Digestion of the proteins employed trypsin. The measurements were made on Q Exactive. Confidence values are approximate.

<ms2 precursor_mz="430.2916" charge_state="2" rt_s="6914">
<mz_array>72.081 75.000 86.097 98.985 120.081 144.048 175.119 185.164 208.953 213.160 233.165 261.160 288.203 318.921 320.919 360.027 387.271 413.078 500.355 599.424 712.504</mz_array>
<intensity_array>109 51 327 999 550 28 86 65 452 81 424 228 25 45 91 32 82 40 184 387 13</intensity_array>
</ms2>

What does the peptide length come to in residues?
The peptide has 7 residues.

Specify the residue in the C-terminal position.
Arginine, R.

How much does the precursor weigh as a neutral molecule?
Multiplying (m/z − 1.00728) by 2 gives a neutral mass of 858.569 Da.

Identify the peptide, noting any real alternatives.
FLVLVIR
Assignment confidence: confident

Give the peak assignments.
immonium V (72.081), immonium L/I (86.097), immonium F (120.081), y(1) (175.119), internal LV-CO (185.164), internal LV (213.160), a(2) (233.165), b(2) (261.160), y(2) (288.203), y(3) (387.271), y(4) (500.355), y(5) (599.424), y(6) (712.504)

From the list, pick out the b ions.
b2.

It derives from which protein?
Importin N-terminal domain-containing protein (xpo-1, Q23089), residues 526 to 532.

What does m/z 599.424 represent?
Identity of m/z 599.424: y(5) - the last 5 residues (VLVIR), charge 1+.

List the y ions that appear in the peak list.
y1, y2, y3, y4, y5 and y6.